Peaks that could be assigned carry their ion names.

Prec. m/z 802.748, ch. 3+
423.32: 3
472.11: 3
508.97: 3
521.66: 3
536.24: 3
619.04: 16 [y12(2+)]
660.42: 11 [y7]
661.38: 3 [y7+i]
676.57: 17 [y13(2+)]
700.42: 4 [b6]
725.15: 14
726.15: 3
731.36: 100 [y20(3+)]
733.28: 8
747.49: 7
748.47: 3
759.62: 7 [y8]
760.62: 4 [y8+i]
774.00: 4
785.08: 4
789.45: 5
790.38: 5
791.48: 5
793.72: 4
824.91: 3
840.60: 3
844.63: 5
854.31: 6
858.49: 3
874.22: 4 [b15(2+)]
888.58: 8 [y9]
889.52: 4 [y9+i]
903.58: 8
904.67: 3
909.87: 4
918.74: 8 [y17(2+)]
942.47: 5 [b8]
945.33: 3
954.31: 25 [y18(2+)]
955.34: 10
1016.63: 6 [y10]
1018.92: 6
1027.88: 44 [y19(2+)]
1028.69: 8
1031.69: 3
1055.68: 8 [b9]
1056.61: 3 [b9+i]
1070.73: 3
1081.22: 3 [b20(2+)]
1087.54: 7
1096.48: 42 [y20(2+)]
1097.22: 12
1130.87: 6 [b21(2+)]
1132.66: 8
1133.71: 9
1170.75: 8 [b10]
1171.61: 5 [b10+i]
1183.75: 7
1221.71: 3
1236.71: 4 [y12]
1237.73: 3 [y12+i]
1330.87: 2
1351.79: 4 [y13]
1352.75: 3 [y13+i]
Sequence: SKHFAEELLN(deam)GYKEVATNAGVK
Posterior probability: 98%
Modifications: deamidation on N10 | Elemental formula: C107H168N28O35 | Calculated monoisotopic mass: 2405.2227 Da | Bond coverage: 14 of 21 | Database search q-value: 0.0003 | Protein: Putative universal stress protein SAV1710 (SAV1710, Q99TF3) | Observed mass: 2405.222 Da | Residues the ladder does not order: S1-K2, E7-L8, G11-Y12, A16-G20

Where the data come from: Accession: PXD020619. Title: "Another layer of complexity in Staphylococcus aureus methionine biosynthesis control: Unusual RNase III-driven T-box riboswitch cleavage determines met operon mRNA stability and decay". The material is from Staphylococcus aureus subsp. aureus str. Newman. Sample conditions: strain: Newman; material: cells; medium: chemically defined medium without methionine; treatment: methionine addition after methionine deprivation; dose: 10 mM methionine; time: 240 min after methionine addition; method: Orbitrap Elite, label-free. Proteins were digested with trypsin. The peptide ions were fragmented by CID. The fragment scans are low resolution (about ±0.5 m/z).